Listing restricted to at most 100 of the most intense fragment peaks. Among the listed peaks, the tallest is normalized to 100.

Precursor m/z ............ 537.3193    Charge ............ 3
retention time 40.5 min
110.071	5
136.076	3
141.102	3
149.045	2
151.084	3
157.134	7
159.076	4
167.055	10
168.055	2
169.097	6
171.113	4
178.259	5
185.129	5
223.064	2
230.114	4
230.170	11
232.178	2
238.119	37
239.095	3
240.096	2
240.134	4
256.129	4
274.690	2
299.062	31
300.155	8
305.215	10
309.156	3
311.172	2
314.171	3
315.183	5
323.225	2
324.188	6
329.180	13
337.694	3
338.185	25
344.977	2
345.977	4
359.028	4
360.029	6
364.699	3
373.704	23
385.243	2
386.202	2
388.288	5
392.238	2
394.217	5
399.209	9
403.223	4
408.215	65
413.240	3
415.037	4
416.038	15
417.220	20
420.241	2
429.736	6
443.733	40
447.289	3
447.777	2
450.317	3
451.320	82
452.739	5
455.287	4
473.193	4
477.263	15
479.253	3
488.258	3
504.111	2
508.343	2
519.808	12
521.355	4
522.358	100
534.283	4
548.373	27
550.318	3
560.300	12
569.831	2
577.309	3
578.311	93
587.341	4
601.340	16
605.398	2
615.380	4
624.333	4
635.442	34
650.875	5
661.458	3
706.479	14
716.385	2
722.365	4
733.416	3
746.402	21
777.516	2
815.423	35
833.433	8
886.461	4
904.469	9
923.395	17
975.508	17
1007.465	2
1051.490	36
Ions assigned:
- 141.102: int. PA-CO
- 157.134: int. AL-CO
- 159.076: int. AS
- 169.097: int. PA
- 185.129: int. AL
- 230.114: int. ASA
- 238.119: int. PAS-H2O
- 256.129: int. PAS
- 305.215: cleaved tag
- 451.320: y1
- 477.263: b2
- 522.358: y2
- 550.318: a3
- 560.300: b3-H2O
- 578.311: b3
- 635.442: y3
- 706.479: y4
- 746.402: b5
- 777.516: y5
- 815.423: b6-H2O
- 833.433: b6
- 886.461: b7-H2O
- 904.469: b7
- 975.508: b8
ID: (+304.21)-GDTPASAALAK(+304.21)
Conf.: 0.99
Molecular formula: C58[13C]14H122N14[15N]4O22; Theoretical neutral mass: 1608.9332 Da; Cleavages seen: 8 of 10; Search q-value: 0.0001; Residues whose order the peaks leave open: G1-D2, P4-A5

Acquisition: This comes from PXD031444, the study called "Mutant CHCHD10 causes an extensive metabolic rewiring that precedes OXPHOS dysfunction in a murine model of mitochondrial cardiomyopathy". The sample is from Mus musculus. Conditions of this sample: material: heart. The protein sample was treated with trypsin for digestion. Instrument: Orbitrap Fusion Lumos; fragmentation: HCD.